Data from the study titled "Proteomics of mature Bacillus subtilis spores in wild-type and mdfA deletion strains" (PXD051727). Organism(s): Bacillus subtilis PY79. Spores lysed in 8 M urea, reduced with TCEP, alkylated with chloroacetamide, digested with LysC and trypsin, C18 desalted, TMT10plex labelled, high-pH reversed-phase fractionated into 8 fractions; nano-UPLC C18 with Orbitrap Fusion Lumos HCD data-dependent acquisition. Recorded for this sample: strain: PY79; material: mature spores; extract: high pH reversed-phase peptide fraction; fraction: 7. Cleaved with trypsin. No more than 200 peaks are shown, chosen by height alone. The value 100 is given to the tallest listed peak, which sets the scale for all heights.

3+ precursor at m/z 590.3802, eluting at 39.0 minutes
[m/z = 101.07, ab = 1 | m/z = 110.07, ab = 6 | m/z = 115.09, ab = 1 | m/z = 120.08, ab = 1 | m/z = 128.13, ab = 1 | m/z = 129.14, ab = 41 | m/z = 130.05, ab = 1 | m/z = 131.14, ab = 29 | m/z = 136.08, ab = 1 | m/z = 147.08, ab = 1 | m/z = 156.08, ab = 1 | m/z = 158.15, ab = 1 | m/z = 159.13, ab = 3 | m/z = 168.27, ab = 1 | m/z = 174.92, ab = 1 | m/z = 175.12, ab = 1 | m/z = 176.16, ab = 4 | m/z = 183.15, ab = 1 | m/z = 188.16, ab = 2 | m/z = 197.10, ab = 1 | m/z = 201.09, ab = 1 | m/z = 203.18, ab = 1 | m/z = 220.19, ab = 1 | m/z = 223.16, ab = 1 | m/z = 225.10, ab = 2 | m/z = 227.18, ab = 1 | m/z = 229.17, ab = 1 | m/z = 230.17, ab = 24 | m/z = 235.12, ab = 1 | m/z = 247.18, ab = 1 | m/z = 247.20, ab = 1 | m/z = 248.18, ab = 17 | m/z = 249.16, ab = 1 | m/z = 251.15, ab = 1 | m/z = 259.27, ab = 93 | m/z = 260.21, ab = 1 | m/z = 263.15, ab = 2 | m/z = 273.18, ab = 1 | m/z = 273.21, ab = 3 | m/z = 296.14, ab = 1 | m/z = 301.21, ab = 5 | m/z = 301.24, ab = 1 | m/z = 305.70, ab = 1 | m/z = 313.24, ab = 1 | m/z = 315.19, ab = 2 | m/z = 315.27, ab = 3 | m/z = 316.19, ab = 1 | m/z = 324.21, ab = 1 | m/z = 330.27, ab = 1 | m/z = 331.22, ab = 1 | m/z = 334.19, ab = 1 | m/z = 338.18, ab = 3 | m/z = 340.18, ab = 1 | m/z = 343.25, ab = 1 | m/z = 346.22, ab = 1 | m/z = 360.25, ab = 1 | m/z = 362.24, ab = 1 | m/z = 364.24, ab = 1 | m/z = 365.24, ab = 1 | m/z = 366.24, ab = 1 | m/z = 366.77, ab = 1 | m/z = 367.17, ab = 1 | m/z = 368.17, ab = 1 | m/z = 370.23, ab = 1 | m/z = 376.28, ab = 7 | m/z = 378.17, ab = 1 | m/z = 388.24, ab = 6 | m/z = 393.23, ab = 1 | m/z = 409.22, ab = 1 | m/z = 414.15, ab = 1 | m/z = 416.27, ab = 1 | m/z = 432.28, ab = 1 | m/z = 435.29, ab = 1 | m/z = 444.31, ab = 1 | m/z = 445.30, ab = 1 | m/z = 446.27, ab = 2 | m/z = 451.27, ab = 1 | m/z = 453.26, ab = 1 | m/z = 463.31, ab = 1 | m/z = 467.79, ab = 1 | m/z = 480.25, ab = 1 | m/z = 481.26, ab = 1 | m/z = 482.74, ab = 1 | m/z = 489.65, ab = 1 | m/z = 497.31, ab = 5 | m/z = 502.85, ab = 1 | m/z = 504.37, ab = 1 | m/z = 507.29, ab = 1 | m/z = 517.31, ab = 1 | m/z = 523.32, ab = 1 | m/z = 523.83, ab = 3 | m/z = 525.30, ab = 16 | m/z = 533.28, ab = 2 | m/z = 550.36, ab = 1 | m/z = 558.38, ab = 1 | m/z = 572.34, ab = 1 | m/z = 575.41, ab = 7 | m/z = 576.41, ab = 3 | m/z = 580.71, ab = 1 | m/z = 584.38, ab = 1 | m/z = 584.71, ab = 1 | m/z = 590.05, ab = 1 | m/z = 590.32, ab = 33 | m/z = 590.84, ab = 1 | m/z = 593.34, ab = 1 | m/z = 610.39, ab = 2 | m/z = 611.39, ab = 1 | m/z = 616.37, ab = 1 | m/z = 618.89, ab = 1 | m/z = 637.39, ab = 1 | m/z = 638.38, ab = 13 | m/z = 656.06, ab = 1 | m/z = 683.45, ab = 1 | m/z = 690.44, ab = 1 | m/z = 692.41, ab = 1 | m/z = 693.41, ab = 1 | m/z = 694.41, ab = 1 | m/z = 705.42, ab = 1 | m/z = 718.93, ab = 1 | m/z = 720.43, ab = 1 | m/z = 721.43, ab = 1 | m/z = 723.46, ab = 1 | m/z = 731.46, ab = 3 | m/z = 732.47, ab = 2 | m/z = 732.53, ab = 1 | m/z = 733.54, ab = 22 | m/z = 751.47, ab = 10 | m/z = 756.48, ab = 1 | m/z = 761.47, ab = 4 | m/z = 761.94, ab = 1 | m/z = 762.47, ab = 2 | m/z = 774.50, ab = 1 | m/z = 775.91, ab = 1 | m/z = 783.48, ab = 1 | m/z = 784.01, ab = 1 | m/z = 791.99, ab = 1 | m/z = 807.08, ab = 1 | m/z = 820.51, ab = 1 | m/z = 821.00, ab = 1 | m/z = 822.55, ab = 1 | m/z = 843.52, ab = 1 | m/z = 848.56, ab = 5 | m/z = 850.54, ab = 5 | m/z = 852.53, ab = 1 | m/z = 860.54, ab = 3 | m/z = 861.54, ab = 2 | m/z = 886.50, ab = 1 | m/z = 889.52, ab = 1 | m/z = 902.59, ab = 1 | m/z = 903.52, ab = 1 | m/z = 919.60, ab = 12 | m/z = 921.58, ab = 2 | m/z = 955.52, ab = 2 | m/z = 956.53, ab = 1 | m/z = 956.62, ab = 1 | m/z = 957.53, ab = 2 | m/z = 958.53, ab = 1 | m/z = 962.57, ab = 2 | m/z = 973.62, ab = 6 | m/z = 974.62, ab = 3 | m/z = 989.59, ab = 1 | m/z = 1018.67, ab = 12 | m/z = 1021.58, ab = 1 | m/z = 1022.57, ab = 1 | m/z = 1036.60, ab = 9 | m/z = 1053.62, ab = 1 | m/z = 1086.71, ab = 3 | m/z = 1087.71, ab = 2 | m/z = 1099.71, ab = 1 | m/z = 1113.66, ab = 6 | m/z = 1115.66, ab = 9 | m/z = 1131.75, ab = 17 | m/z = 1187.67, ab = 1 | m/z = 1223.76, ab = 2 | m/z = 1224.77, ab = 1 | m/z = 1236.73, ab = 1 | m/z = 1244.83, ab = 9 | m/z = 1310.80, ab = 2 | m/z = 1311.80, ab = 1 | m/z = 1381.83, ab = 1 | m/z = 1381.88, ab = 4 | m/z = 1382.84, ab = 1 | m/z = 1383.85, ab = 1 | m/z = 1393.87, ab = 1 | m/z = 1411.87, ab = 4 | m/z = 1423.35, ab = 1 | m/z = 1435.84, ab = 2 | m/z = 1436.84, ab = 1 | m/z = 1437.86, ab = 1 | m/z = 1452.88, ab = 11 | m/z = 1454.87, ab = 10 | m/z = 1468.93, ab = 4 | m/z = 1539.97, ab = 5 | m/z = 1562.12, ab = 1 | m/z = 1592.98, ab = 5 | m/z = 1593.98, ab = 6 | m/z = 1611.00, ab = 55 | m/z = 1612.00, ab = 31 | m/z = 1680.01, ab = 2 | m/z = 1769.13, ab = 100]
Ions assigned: 376.28 is y1 | 733.54 is y2 | 848.56 is y3 | 919.60 is y4 | 1018.67 is y5 | 1131.75 is y6 | 1244.83 is y7 | 1468.93 is y9 | 301.21 is b1 | 388.24 is b2 | 525.30 is b3 | 263.15 is b3++ | 638.38 is b4 | 751.47 is b5 | 850.54 is b6 | 921.58 is b7 | 1036.60 is b8 | 1393.87 is b9 | 416.27 is y3-NH3++ | 370.23 is b2-H2O | 507.29 is b3-H2O | 273.21 is a1 | 360.25 is a2 | 497.31 is a3 | 610.39 is a4 | 822.55 is a6 | 584.38 is precursor-H2O+++ | 584.71 is precursor-NH3+++ | 1769.13 is precursor | 338.18 is int. SHI | 364.24 is int. HIL | 451.27 is int. SHIL | 463.31 is int. HILV | 110.07 is imm(H) | 230.17 is whole tag | 128.13 is reporter | 129.14 is reporter | 131.14 is reporter | 611.39 is a4 isotope
Likeliest peptide: (tmt)-ASHILVADK(tmt)K(tmt) (confidence 99%)
Mods: a TMT 6/10/11-plex tag on the N-terminus, a TMT 6/10/11-plex tag on K9 and a TMT 6/10/11-plex tag on K10
Theoretical neutral mass: 1768.1179 Da
Explained intensity: 46%
Bond coverage: 9 of 9
Organism: Bacillus subtilis
Observed mass: 1768.119 Da